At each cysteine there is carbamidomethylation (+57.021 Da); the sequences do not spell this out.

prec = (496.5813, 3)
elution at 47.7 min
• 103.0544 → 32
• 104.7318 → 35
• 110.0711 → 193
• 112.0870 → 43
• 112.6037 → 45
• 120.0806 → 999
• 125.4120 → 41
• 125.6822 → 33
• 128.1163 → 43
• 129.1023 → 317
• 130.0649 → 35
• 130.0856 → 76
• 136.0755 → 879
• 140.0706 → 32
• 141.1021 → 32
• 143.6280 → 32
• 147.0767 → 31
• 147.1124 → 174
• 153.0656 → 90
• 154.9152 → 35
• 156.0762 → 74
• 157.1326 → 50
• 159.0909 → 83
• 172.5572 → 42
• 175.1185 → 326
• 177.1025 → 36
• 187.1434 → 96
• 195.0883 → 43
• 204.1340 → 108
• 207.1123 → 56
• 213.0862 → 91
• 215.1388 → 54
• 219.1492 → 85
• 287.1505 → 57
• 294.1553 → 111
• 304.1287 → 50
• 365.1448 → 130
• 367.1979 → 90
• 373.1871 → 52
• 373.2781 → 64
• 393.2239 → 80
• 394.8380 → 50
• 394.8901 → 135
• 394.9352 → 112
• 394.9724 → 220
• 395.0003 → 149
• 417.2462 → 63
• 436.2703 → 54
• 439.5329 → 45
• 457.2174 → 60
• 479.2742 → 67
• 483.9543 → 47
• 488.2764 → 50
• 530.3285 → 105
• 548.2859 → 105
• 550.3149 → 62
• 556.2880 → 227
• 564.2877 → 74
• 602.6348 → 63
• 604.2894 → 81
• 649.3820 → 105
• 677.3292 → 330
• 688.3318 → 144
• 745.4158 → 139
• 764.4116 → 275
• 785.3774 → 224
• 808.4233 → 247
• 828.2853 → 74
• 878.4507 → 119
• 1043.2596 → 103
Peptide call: VHGVYFPGTYYGK (0.99)
Elemental formula: C73H98N16O18
Precursor error: -1.6 ppm
Cleavages seen: 8 of 12
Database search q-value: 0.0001
Measured neutral mass: 1486.722 Da
Interpreted peaks: y1 147.1124; y2 204.1340; y3 367.1979; y6 688.3318; y7 785.3774; b3 294.1553; b4 393.2239; b5 556.2880; y1-H2O 129.1023; y1-NH3 130.0856; HGVY internal 457.2174; imm. H 110.0711; imm. F 120.0806; imm. Y 136.0755

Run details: The material is from Schistosoma mansoni. Experimental condition: material: esophageal fragment of adult worm; time: adult, 45 days after mouse infection. Cleavage enzyme: trypsin. Instrument of acquisition: Q Exactive HF.